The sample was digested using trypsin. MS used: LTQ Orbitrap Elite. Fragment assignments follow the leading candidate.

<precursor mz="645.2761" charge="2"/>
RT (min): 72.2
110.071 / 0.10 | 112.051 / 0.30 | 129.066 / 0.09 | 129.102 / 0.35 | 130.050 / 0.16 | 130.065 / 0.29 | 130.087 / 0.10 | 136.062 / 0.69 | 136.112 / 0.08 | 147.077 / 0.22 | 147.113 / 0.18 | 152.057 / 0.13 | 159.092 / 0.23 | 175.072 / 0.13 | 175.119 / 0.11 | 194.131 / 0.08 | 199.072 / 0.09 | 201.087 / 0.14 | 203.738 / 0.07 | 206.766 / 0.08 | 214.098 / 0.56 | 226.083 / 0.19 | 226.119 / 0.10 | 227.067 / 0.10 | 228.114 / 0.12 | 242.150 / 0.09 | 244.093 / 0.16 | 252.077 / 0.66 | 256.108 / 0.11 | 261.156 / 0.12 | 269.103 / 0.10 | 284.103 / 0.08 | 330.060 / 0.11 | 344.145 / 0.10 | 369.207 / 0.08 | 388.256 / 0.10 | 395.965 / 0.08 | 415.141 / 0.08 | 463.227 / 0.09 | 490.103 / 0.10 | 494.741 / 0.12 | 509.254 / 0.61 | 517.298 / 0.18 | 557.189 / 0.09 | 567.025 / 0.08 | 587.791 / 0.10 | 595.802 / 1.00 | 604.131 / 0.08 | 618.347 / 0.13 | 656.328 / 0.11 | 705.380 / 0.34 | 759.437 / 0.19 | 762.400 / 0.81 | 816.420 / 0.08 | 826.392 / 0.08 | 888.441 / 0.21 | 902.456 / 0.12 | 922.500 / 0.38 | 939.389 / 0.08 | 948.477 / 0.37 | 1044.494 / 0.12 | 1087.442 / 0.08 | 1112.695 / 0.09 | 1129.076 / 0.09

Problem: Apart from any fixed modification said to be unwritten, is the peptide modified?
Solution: Yes, specifically phosphorylation on S3.

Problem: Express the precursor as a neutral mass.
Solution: First m/z − 1.00728, then × 2: 1288.538 Da.

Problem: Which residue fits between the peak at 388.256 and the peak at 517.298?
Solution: The gap amounts to 129.042; the matching residue is glutamate (E) at residue mass 129.043.

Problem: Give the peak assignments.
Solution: 147.113 is y1 +K | 388.256 is y3 +QL | 517.298 is y4 +E | 618.347 is y5 +T | 705.380 is y6 +S | 762.400 is y7 +G | 948.477 is y8 +W | 175.072 is b2 +SS | 129.102 is y1-H2O | 130.087 is y1-NH3 | 509.254 is y9-H3PO4^2+ | 244.093 is b3-H3PO4 | 147.077 is a2 | 159.092 is imm. W

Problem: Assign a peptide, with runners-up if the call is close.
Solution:
1. SSS[Phospho]WGSTEQLK | 95%